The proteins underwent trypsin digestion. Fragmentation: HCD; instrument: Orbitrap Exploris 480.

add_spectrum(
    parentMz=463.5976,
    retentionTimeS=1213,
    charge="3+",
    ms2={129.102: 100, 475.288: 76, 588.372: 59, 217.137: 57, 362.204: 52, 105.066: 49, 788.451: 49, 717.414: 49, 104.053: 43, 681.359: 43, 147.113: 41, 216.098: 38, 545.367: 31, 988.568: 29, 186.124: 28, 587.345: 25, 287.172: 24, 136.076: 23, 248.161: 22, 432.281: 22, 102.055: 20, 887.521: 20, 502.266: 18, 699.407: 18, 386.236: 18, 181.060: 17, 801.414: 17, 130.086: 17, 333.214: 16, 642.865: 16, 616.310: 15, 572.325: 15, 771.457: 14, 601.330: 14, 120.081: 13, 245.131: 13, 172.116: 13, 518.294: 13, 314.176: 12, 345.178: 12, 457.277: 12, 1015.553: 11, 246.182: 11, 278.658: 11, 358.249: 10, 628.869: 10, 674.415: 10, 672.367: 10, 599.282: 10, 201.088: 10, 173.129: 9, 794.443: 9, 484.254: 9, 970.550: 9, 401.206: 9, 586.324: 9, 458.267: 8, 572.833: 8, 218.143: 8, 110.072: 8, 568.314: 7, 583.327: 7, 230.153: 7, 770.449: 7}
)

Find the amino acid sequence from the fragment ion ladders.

Since the precursor at m/z 463.5976 has charge 3+, its neutral mass is 1387.771 Da.

y-ion series, C-terminus onward, starting at 19.018 (water plus a proton):
y1 147.113: +128.095 = K
y2 248.161: +101.048 = T
y3 362.204: +114.043 = N
y4 475.288: +113.084 = L/I
y5 588.372: +113.084 = L/I
y6 717.414: +129.042 = E
y7 788.451: +71.037 = A
y8 887.521: +99.070 = V
y9 988.568: +101.047 = T
Between the last y ion and the whole peptide (MH+): 400.21 = a gap of unknown composition

b series | from N-terminus | start H+ (1.007):
b2 216.098: +215.091 = tentatively N + T, or Q + S, order unknown
b 502.266: +286.168 = a gap of unknown composition
b 601.330: +99.064 = V
b 672.367: +71.037 = A
b 801.414: +129.047 = E

Between the cleavages of b 216.098 and y 988.568, by the precursor mass: 185.12 = tentatively G + K, order unknown

Putting the steps together: <gap 215.091><gap 185.12>TVAELLNTK. This is not a full sequence. Any L could be I.

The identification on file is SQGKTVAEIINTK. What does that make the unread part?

The gap of 215.091 is SQ, calculated 215.091.
The gap of 185.12 is GK, calculated 185.116.
Peptide mass: 1387.767 Da (calculated).

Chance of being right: 99%
Marked peaks: imm. E at 102.055 | y1-18 at 129.102 | y1-17 at 130.086 | y1 at 147.113 | internal-GK at 186.124 | internal-AE at 201.088 | b2 at 216.098 | y2-18 at 230.153 | y2 at 248.161 | internal-GKT at 287.172 | y3-17 at 345.178 | y3 at 362.204 | b8(2+) at 401.206 | y4-18 at 457.277 | y4 at 475.288 | b5-18 at 484.254 | b5 at 502.266 | y11(2+) at 587.345 | y5 at 588.372 | b6 at 601.330 | y12-17(2+) at 642.865 | b7 at 672.367 | y6-18 at 699.407 | y6 at 717.414 | y7 at 788.451 | b8 at 801.414 | y8 at 887.521 | y9-18 at 970.550 | y9 at 988.568